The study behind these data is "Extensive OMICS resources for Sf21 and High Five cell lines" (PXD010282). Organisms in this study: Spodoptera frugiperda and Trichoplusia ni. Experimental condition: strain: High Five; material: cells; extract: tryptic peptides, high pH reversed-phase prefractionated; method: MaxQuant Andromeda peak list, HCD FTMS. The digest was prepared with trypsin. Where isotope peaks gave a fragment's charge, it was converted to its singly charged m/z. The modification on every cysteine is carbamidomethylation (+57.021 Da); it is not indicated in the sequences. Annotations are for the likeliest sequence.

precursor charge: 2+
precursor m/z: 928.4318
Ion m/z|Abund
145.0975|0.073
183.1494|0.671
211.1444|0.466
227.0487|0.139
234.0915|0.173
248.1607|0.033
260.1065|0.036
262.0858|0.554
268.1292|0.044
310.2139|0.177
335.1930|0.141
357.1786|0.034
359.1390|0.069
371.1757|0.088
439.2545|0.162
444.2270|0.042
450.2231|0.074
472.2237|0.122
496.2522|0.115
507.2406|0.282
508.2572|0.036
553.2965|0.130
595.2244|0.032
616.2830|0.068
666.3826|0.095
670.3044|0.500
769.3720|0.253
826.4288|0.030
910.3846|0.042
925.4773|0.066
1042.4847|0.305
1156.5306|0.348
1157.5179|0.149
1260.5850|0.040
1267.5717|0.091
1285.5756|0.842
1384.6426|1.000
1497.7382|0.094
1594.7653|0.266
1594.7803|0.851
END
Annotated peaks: y2 (248.1607); y3 (335.1930); y4 (450.2231); y5 (507.2406); y6 (670.3044); y7 (769.3720); y9 (1042.4847); y10 (1156.5306); y11 (1285.5756); y12 (1384.6426); y13 (1497.7382); y14 (1594.7803); b2 (262.0858); b3 (359.1390); b4 (472.2237); y11-H2O (1267.5717); a2 (234.0915); a4 (444.2270); PI-CO internal (183.1494); PI internal (211.1444); CV internal (260.1065); PIV internal (310.2139); ENI internal (357.1786); CPI internal (371.1757); PIVE internal (439.2545); PIVEN internal (553.2965); PIVENI internal (666.3826)
Candidate sequences:
- TCPIVENICVYGDSTK [99%]
Mods: only the fixed ones
Intensity explained: 87%
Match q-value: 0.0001
Protein: long-chain-fatty-acid--CoA ligase (LOC113493061, A0A7E5VEC6)